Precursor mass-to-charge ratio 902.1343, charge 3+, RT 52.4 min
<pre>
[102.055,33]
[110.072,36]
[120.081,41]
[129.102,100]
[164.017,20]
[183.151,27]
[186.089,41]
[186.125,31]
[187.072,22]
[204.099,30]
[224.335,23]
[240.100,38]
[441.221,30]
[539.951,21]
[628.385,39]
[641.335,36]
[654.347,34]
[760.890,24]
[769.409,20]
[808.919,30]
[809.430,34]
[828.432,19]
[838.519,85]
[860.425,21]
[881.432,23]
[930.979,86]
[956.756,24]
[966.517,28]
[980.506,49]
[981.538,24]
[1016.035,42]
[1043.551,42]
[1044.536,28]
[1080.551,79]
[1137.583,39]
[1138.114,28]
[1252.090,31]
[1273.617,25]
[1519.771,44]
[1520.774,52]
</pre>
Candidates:
#1 YYSPAIHRAAFELPPFVAELVEQG, probability 0.90
PTMs: none
Elemental formula: C128H186N30O35
Calculated mass: 2703.3697 Da
Explained intensity: 42%
Cleavages seen: 7 of 23
Neutral mass: 2703.381 Da
Residues whose order the peaks leave open: Y1-L13, P15-F16, L20-E22, Q23-G24
Ion assignments:
<pre>
[102.055,33] = immonium E
[110.072,36] = immonium H
[120.081,41] = immonium F
[129.102,100] = n/a
[164.017,20] = n/a
[183.151,27] = n/a
[186.089,41] = y2-H2O
[186.125,31] = n/a
[187.072,22] = y2-NH3
[204.099,30] = y2
[224.335,23] = n/a
[240.100,38] = n/a
[441.221,30] = n/a
[539.951,21] = n/a
[628.385,39] = n/a
[641.335,36] = internal-PPFVAE
[654.347,34] = n/a
[760.890,24] = n/a
[769.409,20] = n/a
[808.919,30] = b14^2+
[809.430,34] = n/a
[828.432,19] = n/a
[838.519,85] = n/a
[860.425,21] = n/a
[881.432,23] = n/a
[930.979,86] = b16^2+
[956.756,24] = n/a
[966.517,28] = n/a
[980.506,49] = b17^2+
[981.538,24] = n/a
[1016.035,42] = b18^2+
[1043.551,42] = n/a
[1044.536,28] = n/a
[1080.551,79] = b19^2+
[1137.583,39] = n/a
[1138.114,28] = n/a
[1252.090,31] = n/a
[1273.617,25] = n/a
[1519.771,44] = b13
[1520.774,52] = b13 isotope
</pre>

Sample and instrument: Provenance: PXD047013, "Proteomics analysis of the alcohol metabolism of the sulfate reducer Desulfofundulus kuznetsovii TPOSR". organism=Desulfofundulus sp. TPOSR. Sample details: strain: TPOSR (DSM 110707); genome: GCF_011393055.1; material: cells; treatment: lactate (20 mM) as electron donor; time: mid-exponential phase. The digest was prepared with trypsin. Data were collected with HCD fragmentation on Orbitrap Exploris 480.